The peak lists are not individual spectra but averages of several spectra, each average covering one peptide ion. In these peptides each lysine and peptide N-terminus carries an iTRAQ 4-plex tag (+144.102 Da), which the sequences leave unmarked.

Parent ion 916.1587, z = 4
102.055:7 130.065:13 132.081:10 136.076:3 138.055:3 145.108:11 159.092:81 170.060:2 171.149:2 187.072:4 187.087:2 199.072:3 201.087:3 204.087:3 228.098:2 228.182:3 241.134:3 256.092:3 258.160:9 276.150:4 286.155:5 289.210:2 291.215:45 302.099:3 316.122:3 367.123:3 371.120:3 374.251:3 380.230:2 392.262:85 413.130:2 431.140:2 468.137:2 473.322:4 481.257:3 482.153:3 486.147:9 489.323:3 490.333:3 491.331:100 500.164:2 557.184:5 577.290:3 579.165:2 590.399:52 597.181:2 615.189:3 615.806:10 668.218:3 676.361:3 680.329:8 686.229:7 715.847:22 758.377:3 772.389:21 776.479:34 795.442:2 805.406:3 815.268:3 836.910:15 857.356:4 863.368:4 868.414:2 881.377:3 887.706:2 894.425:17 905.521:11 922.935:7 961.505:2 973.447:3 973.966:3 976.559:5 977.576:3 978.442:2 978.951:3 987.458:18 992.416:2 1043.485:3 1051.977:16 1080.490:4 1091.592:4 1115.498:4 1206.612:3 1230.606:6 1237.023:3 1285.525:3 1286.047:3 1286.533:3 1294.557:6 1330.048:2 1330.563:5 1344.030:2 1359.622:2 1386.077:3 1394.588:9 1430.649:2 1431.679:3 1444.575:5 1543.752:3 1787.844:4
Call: MGPFVERGPDEAIEDGEEGS(+79.97)EDDAEWVVTK
Certainty: very high, 99%
Modifications: phosphorylation on S20 | Chemical formula: C148[13C]6H234N37[15N]2O60PS | Explained intensity: 79% | Bond coverage: 24 of 29 | Organism: Mus musculus | Order not fixed by the main ion series: G2-F4, G8-D10, S20-E21
Interpreted peaks:
491.331	y3
392.262	y2
159.092	imm. W
590.399	y4
291.215	y1
776.479	y5
715.847	b12^2+
772.389	b13^2+
987.458	b17^2+
894.425	b15^2+
1051.977	b18^2+
836.910	b14^2+
145.108	whole tag
905.521	y6
615.806	b10^2+
258.160	int(ER-CO)
1394.588	b25-H3PO4^2+
680.329	b11^2+
922.935	b16^2+
102.055	imm. E
1230.606	b10
1294.557	b23-H3PO4^2+
286.155	int(ER)
976.559	y7
187.072	int(GE)
276.150	b1
473.322	y3-H2O
1091.592	y8
1080.490	b19^2+
1787.844	b15
302.099	int(EDG)
577.290	b4
676.361	b5
978.951	b17-NH3^2+
1206.612	y9
201.087	int(EA)
805.406	b6
374.251	y2-H2O
481.257	b7^2+
977.576	y7 M+1
1237.023	b22-H3PO4^2+
978.442	b17-H2O^2+
961.505	b7
431.140	int(EDGE)
380.230	y5-NH3^2+

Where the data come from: The biological material was derived from Mus musculus. Fragmentation type: HCD.